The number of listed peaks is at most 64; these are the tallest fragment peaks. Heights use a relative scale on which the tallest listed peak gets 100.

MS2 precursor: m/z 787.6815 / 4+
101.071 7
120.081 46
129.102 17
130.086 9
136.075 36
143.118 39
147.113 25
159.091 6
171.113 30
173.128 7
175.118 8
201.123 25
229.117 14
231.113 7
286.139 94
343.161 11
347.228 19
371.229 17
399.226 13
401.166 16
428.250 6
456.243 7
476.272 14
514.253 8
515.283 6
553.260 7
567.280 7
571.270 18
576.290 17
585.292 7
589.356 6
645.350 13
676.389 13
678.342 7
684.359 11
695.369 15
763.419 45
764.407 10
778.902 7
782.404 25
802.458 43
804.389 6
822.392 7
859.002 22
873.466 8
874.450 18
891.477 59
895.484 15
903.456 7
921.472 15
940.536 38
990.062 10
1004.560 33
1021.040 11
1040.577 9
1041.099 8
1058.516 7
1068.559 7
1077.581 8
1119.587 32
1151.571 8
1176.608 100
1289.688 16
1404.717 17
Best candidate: LSK[+57.0215]EYGSVFTVYLGSRPVIVLSGYQTVK
Estimated probability: 50%
Runners-up: LSKE[+57.0215]YGSVFTVYLGSRPVIVLSGYQTVK, 15%; [+57.0215]-LSKEYGSVFTVYLGSRPVIVLSGYQTVK, 5%
Positional isomers that this scan does not fully resolve.
Precursor neutral mass: 3146.697 Da
Marked peaks for the first candidate: 147.113 -> y1 +K | 347.228 -> y3 +TV | 695.369 -> y6 +GYQ | 782.404 -> y7 +S | 895.484 -> y8 +L | 802.458 -> y15^2 | 859.002 -> y16^2 +L | 940.536 -> y17^2 +Y | 990.062 -> y18^2 +V | 1040.577 -> y19^2 +T | 201.123 -> b2 +LS | 515.283 -> b4 +K[+57.0215]E | 678.342 -> b5 +Y | 822.392 -> b7 +GS | 921.472 -> b8 +V | 585.292 -> b10^2 +FT | 1021.040 -> b18^2 | 1077.581 -> b19^2 +I | 129.102 -> y1-H2O | 130.086 -> y1-NH3 | 804.389 -> b7-H2O | 903.456 -> b8-H2O | 1151.571 -> b10-H2O | 576.290 -> b10-H2O^2 | 1068.559 -> b19-H2O^2 | 173.128 -> a2 | 101.071 -> Imm-Q | 120.081 -> Imm-F | 136.075 -> Imm-Y

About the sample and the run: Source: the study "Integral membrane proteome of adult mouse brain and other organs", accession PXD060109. organism=Mus musculus. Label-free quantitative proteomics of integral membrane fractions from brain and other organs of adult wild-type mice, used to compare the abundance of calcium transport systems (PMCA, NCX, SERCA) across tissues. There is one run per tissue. Conditions of this sample: genotype: wild type; material: lung; extract: integral membrane fraction (carbonate-extracted); time: adult. Proteolysis was carried out with trypsin.